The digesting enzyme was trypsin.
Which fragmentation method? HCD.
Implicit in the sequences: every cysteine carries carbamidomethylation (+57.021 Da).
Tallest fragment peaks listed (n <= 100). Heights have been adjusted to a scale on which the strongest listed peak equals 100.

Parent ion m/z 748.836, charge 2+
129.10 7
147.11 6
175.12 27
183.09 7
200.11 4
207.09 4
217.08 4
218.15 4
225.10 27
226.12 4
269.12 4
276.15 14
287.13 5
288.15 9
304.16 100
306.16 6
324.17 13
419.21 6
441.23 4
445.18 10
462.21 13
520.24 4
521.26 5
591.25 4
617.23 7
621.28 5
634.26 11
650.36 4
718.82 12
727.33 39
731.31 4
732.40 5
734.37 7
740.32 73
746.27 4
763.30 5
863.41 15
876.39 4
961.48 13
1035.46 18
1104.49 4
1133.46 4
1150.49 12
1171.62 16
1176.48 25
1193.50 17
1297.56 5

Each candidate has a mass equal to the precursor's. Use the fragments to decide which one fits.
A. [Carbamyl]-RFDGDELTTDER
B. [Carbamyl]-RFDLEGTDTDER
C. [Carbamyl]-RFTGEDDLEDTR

Answer: A ([Carbamyl]-RFDGDELTTDER). The b and y ion matches total 15 for A, 9 for B and 5 for C.

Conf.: 99%
Peak annotations:
175.12,y1
304.16,y2
520.24,y4
621.28,y5
734.37,y6
863.41,y7
1035.46,y9
1150.49,y10
1297.56,y11
200.11,b1
462.21,b3
634.26,b5
763.30,b6
876.39,b7
1193.50,b10
287.13,y2-NH3
1133.46,y10-NH3
445.18,b3-NH3
617.23,b5-NH3
746.27,b6-NH3
1176.48,b10-NH3
740.32,prec-NH3²⁺
217.08,int TD